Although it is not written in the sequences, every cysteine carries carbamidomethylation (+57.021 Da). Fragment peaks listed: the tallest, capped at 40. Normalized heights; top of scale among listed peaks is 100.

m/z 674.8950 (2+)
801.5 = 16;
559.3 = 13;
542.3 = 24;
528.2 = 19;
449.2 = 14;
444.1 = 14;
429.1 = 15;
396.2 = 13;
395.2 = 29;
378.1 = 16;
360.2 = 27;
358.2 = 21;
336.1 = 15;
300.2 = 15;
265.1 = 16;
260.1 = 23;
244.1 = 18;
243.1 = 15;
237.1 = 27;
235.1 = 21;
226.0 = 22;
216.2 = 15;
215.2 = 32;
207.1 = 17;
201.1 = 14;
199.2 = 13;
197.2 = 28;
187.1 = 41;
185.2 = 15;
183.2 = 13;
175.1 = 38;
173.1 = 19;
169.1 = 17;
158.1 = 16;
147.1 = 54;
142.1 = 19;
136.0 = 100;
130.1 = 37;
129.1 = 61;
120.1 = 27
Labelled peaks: y1+ (147.1), y2+ (260.1), y4+ (444.1), y5+ (559.3), y7+ (801.5), b2+ (215.2), b3+ (378.1), b4+ (449.2), y1-H2O+ (129.1), y2-NH3+ (243.1), y5-NH3+ (542.3), b2-H2O+ (197.2), b3-H2O+ (360.2), a2+ (187.1), Y immonium (136.0)
Sequence: LTYAVNKDAIIK
Probability: 0.99
Close rivals: none close
Molecular formula: C62H105N15O18
Precursor mass error: -0.6 ppm
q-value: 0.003
Protein match: Dipeptide-binding protein (dppA, P23847)
Residues: 313-324
Species: Escherichia coli
Neutral mass: 1347.775 Da
Residues the ladder does not order: L1-T2, N6-K7, A9-I10

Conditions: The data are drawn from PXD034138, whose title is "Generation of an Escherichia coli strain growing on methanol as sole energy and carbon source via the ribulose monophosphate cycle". The material is from Escherichia coli. Digested with trypsin. Mass spectrometer: Orbitrap Fusion Lumos. Fragment m/z values are accurate only to about 0.5.